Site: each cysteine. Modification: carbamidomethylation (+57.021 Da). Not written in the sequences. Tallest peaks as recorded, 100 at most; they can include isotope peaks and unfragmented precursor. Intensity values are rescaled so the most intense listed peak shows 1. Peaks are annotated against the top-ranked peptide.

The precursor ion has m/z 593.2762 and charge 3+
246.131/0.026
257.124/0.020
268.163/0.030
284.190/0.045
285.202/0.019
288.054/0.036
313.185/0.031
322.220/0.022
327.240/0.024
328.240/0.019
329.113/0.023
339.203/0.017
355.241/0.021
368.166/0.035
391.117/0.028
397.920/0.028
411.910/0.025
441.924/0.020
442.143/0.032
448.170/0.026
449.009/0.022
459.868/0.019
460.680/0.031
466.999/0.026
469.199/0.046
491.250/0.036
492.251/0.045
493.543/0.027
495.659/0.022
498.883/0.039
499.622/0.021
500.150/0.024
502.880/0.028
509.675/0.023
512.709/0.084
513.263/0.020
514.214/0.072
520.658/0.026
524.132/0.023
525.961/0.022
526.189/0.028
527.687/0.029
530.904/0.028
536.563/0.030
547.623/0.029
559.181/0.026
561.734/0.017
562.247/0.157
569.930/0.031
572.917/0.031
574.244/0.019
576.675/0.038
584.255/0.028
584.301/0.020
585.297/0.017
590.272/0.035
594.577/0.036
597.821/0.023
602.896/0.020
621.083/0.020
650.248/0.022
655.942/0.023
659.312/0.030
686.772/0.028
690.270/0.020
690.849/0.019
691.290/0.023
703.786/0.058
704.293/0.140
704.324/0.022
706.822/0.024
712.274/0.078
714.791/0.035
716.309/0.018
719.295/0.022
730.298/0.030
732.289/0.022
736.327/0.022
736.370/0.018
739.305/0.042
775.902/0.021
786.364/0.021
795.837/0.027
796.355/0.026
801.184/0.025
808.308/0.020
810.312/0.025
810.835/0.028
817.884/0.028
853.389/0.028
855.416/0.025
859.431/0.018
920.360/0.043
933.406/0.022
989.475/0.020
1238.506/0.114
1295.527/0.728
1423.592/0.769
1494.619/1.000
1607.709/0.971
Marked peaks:
* 491.250 = y(3)
* 246.131 = y(3)++
* 368.166 = y(5)++
* 469.199 = y(7)++
* 512.709 = y(8)++
* 562.247 = y(9)++
* 1238.506 = y(10)
* 1295.527 = y(11)
* 1423.592 = y(12)
* 1494.619 = y(13)
* 498.883 = y(13)+++
* 1607.709 = y(14)
* 355.241 = b(4)
* 920.360 = y(7)-NH3
* 460.680 = y(7)-NH3++
* 703.786 = y(12)-NH3++
* 739.305 = y(13)-NH3++
* 795.837 = y(14)-NH3++
* 327.240 = a(4)
* 257.124 = AQG internal
* 313.185 = LAQ internal
Sequence: AVLAQGDVSSDEDCRR (prob. 99%)
Mods: only the fixed ones; Intensity explained: 66%; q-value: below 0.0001; Protein: D-xylose 1-dehydrogenase (CCNA_02738, A0A0H3C9W0); Measured neutral mass: 1776.807 Da; Order not shown by the fragments: A1-V2, S10-D11, E12-D13, C14-R16

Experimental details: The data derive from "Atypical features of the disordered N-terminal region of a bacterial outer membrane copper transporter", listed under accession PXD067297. The specimen is from Caulobacter vibrioides NA1000. Caulobacter vibrioides strains with mutated or truncated PcoB (outer membrane copper transporter) and PcoA were compared by proteomics of periplasmic/outer membrane fractions. The study asks how the PcoB N-terminal domain affects PcoA and PcoB abundance and stability. The sample: strain: NA1000; medium: PYE. Proteolysis was carried out with trypsin. Mass spectrometer: timsTOF Pro.